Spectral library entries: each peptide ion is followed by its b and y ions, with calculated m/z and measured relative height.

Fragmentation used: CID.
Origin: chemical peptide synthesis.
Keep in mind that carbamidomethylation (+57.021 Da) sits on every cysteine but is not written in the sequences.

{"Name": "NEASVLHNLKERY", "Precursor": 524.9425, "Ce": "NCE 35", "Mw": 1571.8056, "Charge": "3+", "Mz": [182.081, 234.116, 244.093, 298.164, 315.130, 338.182, 354.706, 376.190, 402.162, 411.727, 433.212, 467.225, 480.257, 489.754, 536.799, 553.801, 586.333, 595.320, 614.314, 618.323, 629.849, 665.367, 696.373, 708.404, 729.889, 751.373, 822.447, 865.416, 959.506, 978.500, 1072.590, 1106.595], "h": [1, 1, 13, 2, 6, 1, 1, 1, 1, 3, 1, 2, 7, 1, 18, 1, 9, 1, 1, 1, 39, 100, 1, 1, 7, 1, 2, 1, 1, 1, 1, 1], "label": ["y1", "y3(2+)", "b2", "y4(2+)", "b3", "y2", "y5(2+)", "b7(2+)", "b4", "y6(2+)", "b8(2+)", "y3", "y7(2+)", "b9(2+)", "y8(2+)", "b10(2+)", "y9(2+)", "y4", "b6", "b11(2+)", "y10(2+)", "y11(2+)", "b12(2+)", "y5", "y12(2+)", "b7", "y6", "b8", "y7", "b9", "y8", "b10"]}

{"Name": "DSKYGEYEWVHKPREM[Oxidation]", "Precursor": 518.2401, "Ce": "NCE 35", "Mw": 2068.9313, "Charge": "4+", "Mz": [166.053, 166.084, 203.066, 226.102, 226.120, 274.628, 276.127, 295.096, 304.829, 331.161, 338.676, 340.648, 366.855, 407.205, 409.869, 422.180, 451.197, 456.740, 464.224, 486.701, 494.225, 507.238, 540.588, 548.250, 549.779, 551.246, 579.741, 580.600, 592.622, 614.301, 623.298, 629.275, 635.636, 652.309, 676.345, 680.289, 695.832, 697.804, 760.354, 761.852, 788.864, 810.378, 813.404, 843.352, 870.396, 888.429, 912.472, 934.443, 972.395, 977.959, 1158.474, 1257.542], "h": [1, 1, 4, 1, 1, 1, 2, 2, 1, 4, 3, 6, 10, 17, 3, 4, 2, 26, 73, 9, 19, 14, 3, 19, 100, 23, 2, 25, 2, 90, 89, 2, 7, 40, 5, 29, 81, 3, 5, 2, 7, 1, 2, 8, 8, 1, 1, 1, 4, 1, 1, 1], "label": ["y1", "b3(2+)", "b2", "y3(2+)", "y5(3+)", "y4(2+)", "b5(2+)", "y2", "y7(3+)", "b3", "y5(2+)", "b6(2+)", "y8(3+)", "y6(2+)", "y9(3+)", "b7(2+)", "y3", "y7(2+)", "y10(3+)", "b8(2+)", "b4", "y11(3+)", "b13(3+)", "y4", "y8(2+)", "b5", "b9(2+)", "y13(3+)", "b14(3+)", "y9(2+)", "y14(3+)", "b10(2+)", "b15(3+)", "y15(3+)", "y5", "b6", "y10(2+)", "b11(2+)", "y11(2+)", "b12(2+)", "y12(2+)", "b13(2+)", "y6", "b7", "y13(2+)", "b14(2+)", "y7", "y14(2+)", "b8", "y15(2+)", "b9", "b10"]}

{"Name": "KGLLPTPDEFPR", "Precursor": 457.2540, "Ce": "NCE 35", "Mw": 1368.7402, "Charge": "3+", "Mz": [136.589, 175.119, 186.124, 206.650, 210.124, 255.176, 272.172, 274.645, 299.208, 305.700, 332.158, 354.226, 380.685, 411.740, 412.292, 419.240, 431.209, 476.261, 479.735, 509.345, 536.277, 548.283, 549.795, 592.819, 598.322, 610.392, 621.330, 663.310, 760.362, 822.472, 861.410, 951.515, 958.463], "h": [1, 1, 1, 1, 1, 3, 5, 1, 1, 12, 1, 1, 100, 4, 12, 9, 1, 7, 8, 2, 1, 6, 4, 2, 1, 42, 1, 5, 13, 1, 1, 1, 1], "label": ["y2(2+)", "y1", "b2", "b4(2+)", "y3(2+)", "b5(2+)", "y2", "y4(2+)", "b3", "b6(2+)", "y5(2+)", "b7(2+)", "y6(2+)", "b8(2+)", "b4", "y3", "y7(2+)", "b9(2+)", "y8(2+)", "b5", "y9(2+)", "y4", "b10(2+)", "y10(2+)", "b11(2+)", "b6", "y11(2+)", "y5", "y6", "b8", "y7", "b9", "y8"]}

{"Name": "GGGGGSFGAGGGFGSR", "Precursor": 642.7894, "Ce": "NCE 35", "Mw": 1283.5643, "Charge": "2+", "Mz": [229.093, 262.151, 286.115, 319.172, 373.147, 383.186, 466.241, 500.236, 520.215, 523.262, 528.747, 557.257, 577.237, 580.284, 585.768, 614.279, 637.305, 648.274, 705.295, 708.342, 762.317, 765.364, 819.338, 912.432, 966.406, 999.464, 1023.428, 1056.486, 1110.460, 1113.507, 1170.529], "h": [1, 3, 3, 11, 3, 1, 8, 2, 8, 12, 5, 7, 8, 21, 14, 4, 34, 1, 3, 29, 3, 100, 2, 49, 5, 12, 2, 5, 2, 1, 1], "label": ["b4", "y2", "b5", "y3", "b6", "y9(2+)", "y4", "y11(2+)", "b7", "y5", "y12(2+)", "y13(2+)", "b8", "y6", "y14(2+)", "y15(2+)", "y7", "b9", "b10", "y8", "b11", "y9", "b12", "y10", "b13", "y11", "b14", "y12", "b15", "y13", "y14"]}

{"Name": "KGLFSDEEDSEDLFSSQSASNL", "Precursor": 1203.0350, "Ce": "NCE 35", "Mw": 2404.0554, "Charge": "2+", "Mz": [404.214, 446.276, 491.246, 533.308, 619.265, 619.305, 648.335, 676.778, 706.337, 733.320, 777.378, 793.369, 806.854, 850.370, 906.420, 940.437, 957.916, 1001.432, 1021.447, 1036.950, 1053.521, 1080.466, 1108.479, 1137.488, 1168.548, 1237.522, 1297.591, 1352.549, 1384.623, 1465.633, 1499.650, 1612.701, 1628.692, 1699.733, 1757.735, 1786.765, 1872.762, 1914.824, 1959.794], "h": [1, 4, 5, 2, 5, 5, 7, 1, 9, 1, 7, 19, 2, 2, 15, 27, 3, 11, 25, 8, 14, 11, 10, 30, 9, 24, 3, 22, 8, 66, 4, 100, 4, 26, 3, 12, 1, 21, 3], "label": ["y4", "b4", "y5", "b5", "b11(2+)", "y6", "b6", "b12(2+)", "y7", "b13(2+)", "b7", "y8", "b14(2+)", "b15(2+)", "b8", "y9", "b17(2+)", "b18(2+)", "b9", "b19(2+)", "y10", "b20(2+)", "b10", "b21(2+)", "y11", "b11", "y12", "b12", "y13", "b13", "y14", "b14", "y15", "b15", "y16", "b16", "y17", "b17", "y18"]}

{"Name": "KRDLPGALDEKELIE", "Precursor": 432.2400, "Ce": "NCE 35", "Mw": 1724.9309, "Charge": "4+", "Mz": [134.082, 143.105, 148.060, 171.776, 223.134, 257.161, 261.145, 285.203, 305.687, 316.187, 322.850, 334.198, 365.865, 369.716, 374.229, 380.708, 400.230, 408.563, 426.259, 438.221, 451.577, 483.772, 489.272, 494.763, 503.271, 513.314, 526.966, 530.282, 533.286, 548.293, 610.367, 612.341, 631.366, 663.861, 676.862, 721.375, 733.404, 738.426, 760.409, 789.946, 875.436], "h": [1, 1, 6, 1, 1, 1, 1, 1, 1, 1, 1, 1, 1, 1, 1, 1, 1, 1, 1, 1, 1, 3, 16, 1, 1, 1, 100, 1, 1, 1, 1, 1, 1, 1, 1, 1, 3, 1, 1, 1, 1], "label": ["b3(3+)", "b2(2+)", "y1", "b4(3+)", "b6(3+)", "b4(2+)", "y2", "b2", "b5(2+)", "y5(2+)", "b9(3+)", "b6(2+)", "b10(3+)", "b7(2+)", "y3", "y6(2+)", "b3", "b11(3+)", "b8(2+)", "y7(2+)", "b12(3+)", "b9(2+)", "b13(3+)", "y8(2+)", "y4", "b4", "b14(3+)", "y9(2+)", "y14(3+)", "b10(2+)", "b5", "b11(2+)", "y5", "y12(2+)", "b12(2+)", "y13(2+)", "b13(2+)", "b7", "y6", "b14(2+)", "y7"]}

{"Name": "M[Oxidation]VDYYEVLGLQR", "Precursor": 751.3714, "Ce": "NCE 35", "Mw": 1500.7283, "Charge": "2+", "Mz": [247.111, 303.178, 343.221, 362.138, 416.262, 473.283, 489.274, 525.201, 586.367, 628.320, 685.436, 688.265, 814.478, 817.307, 916.376, 977.541, 1029.460, 1086.481, 1140.605, 1199.565, 1255.632, 1327.624, 1354.700], "h": [5, 10, 1, 13, 10, 100, 1, 13, 49, 1, 25, 16, 38, 14, 30, 46, 60, 9, 19, 15, 35, 5, 1], "label": ["b2", "y2", "y6(2+)", "b3", "y3", "y4", "y8(2+)", "b4", "y5", "y10(2+)", "y6", "b5", "y7", "b6", "b7", "y8", "b8", "b9", "y9", "b10", "y10", "b11", "y11"]}

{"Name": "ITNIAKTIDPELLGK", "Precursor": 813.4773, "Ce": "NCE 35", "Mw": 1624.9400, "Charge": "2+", "Mz": [317.218, 329.182, 386.216, 428.269, 430.302, 442.266, 493.282, 513.303, 534.308, 557.329, 559.345, 592.848, 598.830, 641.398, 649.390, 655.372, 656.398, 706.411, 740.424, 742.446, 756.935, 771.425, 855.530, 884.509, 970.557, 985.556, 1067.609, 1113.651, 1184.688, 1196.652, 1297.773, 1309.736, 1411.816, 1422.820, 1479.842, 1512.863], "h": [3, 4, 1, 1, 6, 4, 1, 7, 1, 1, 1, 1, 2, 4, 2, 3, 100, 7, 2, 8, 9, 13, 6, 10, 70, 32, 1, 17, 20, 5, 2, 5, 1, 7, 2, 1], "label": ["y3", "b3", "y7(2+)", "b8(2+)", "y4", "b4", "y9(2+)", "b5", "b10(2+)", "y10(2+)", "y5", "y11(2+)", "b11(2+)", "b6", "y12(2+)", "b12(2+)", "y6", "y13(2+)", "b14(2+)", "b7", "y14(2+)", "y7", "b8", "y8", "b9", "y9", "b10", "y10", "y11", "b11", "y12", "b12", "y13", "b13", "b14", "y14"]}

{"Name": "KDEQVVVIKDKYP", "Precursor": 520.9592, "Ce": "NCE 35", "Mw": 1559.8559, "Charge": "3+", "Mz": [187.090, 204.118, 244.129, 251.119, 279.134, 300.653, 325.679, 350.187, 373.172, 382.221, 399.721, 407.229, 431.755, 456.263, 481.289, 501.230, 577.824, 594.853, 600.299, 641.872, 650.351, 659.374, 699.367, 716.888, 723.404, 763.435, 798.436, 862.503, 911.520, 961.572, 1039.615, 1060.640, 1154.642, 1188.699, 1317.741], "h": [1, 1, 4, 1, 13, 1, 3, 4, 5, 6, 2, 9, 8, 6, 6, 11, 6, 5, 16, 38, 20, 24, 15, 35, 100, 9, 14, 5, 12, 2, 1, 1, 3, 1, 1], "label": ["b3(2+)", "y3(2+)", "b2", "b4(2+)", "y2", "b5(2+)", "y5(2+)", "b6(2+)", "b3", "y6(2+)", "b7(2+)", "y3", "y7(2+)", "b8(2+)", "y8(2+)", "b4", "b10(2+)", "y10(2+)", "b5", "b11(2+)", "y5", "y11(2+)", "b6", "y12(2+)", "b12(2+)", "y6", "b7", "y7", "b8", "y8", "b9", "y9", "b10", "y10", "y11"]}